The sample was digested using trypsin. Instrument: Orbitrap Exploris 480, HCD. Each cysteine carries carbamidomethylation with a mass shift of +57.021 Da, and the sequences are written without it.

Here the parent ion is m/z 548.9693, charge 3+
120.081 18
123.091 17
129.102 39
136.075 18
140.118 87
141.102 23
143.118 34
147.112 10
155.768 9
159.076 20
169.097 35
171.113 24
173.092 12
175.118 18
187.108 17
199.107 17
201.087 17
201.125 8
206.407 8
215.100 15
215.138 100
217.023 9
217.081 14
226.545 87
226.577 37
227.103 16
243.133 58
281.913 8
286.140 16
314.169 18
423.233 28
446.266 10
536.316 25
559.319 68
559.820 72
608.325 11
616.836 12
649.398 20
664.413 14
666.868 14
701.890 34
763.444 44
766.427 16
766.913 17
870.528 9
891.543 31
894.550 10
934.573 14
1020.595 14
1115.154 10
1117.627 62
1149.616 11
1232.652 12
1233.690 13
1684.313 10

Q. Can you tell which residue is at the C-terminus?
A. Residue: arginine (R).

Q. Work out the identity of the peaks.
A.
- 175.118: y(1)
- 423.233: y(3)
- 536.316: y(4)
- 649.398: y(5)
- 763.444: y(6)
- 891.543: y(7)
- 446.266: y(7)(2+)
- 1020.595: y(8)
- 1117.627: y(9)
- 559.319: y(9)(2+)
- 1232.652: y(10)
- 616.836: y(10)(2+)
- 701.890: y(12)(2+)
- 243.133: b(2)
- 314.169: b(3)
- 608.325: y(10)-NH3(2+)
- 215.138: a(2)
- 143.118: int(AV-CO)
- 171.113: int(AV)
- 173.092: int(EA-CO)
- 187.108: int(VD-CO)
- 199.107: int(PE-CO)
- 201.087: int(EA)
- 215.100: int(VD)
- 227.103: int(PE)
- 286.140: int(AVD)
- 120.081: imm F
- 559.820: y(9)(2+) iso1

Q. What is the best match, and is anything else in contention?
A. IEAVDPEKNLITFR
Probability correct: 99%